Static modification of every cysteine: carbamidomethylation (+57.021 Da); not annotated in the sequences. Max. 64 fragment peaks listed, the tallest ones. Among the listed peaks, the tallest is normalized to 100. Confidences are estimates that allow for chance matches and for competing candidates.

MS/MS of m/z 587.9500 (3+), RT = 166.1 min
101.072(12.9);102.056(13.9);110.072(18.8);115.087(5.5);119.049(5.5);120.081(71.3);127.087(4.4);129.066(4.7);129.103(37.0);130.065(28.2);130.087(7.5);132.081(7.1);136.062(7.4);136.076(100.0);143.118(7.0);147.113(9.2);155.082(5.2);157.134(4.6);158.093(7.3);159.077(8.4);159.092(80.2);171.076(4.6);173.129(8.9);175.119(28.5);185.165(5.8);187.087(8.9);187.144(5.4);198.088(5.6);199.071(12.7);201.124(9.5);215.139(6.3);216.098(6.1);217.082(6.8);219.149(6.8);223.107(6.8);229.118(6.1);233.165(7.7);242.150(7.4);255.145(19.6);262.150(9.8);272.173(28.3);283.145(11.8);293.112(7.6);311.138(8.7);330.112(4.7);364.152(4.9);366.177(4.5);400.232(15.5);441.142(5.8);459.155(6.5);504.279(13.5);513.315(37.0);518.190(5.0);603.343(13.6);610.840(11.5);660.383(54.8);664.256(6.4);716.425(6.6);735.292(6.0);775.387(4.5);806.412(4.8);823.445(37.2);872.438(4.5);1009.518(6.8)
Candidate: QSSSYEAWYFLQPR, probability 0.90
Modified residues: none
Elemental formula: C82H112N20O24
Calculated mass: 1760.8158 Da
Precursor error: +7.0 ppm
Share of listed intensity explained: 64%
Cleavages seen: 8 of 13
Source protein: Ras GTPase-activating protein 3 (RASA3, Q14644)
Protein positions: 255-268
Order not fixed by the main ion series: Q1-S2, S3-A7
Peak labels: 101.072 a1, 102.056 immonium E, 120.081 immonium F, 136.076 immonium Y, 158.093 y1-NH3, 159.092 immonium W, 175.119 y1, 198.088 b2-H2O, 199.071 b2-NH3, 216.098 b2, 242.150 LQ internal, 255.145 y2-NH3, 272.173 y2, 283.145 YF-CO internal, 293.112 YE internal, 311.138 YF internal, 364.152 YEA internal, 400.232 y3, 513.315 y4, 660.383 y5, 664.256 b6-H2O, 735.292 b7-H2O, 806.412 y6-NH3, 823.445 y6, 1009.518 y7

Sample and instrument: The sample material stems from Homo sapiens. The study maps proteome changes in primary human peripheral blood mononuclear cells after inflammatory stimulation and after treatment of activated cells with the glucocorticoid dexamethasone. This dataset holds the nuclear protein fraction of stimulated, dexamethasone-treated cells from three donors, each split into four fractions and measured twice. Recorded for this sample: material: peripheral blood mononuclear cells; treatment: inflammatory stimulation plus dexamethasone; extract: nuclear proteins; method: Q Exactive LC-MS/MS. Digested with trypsin. The spectra were recorded with HCD fragmentation.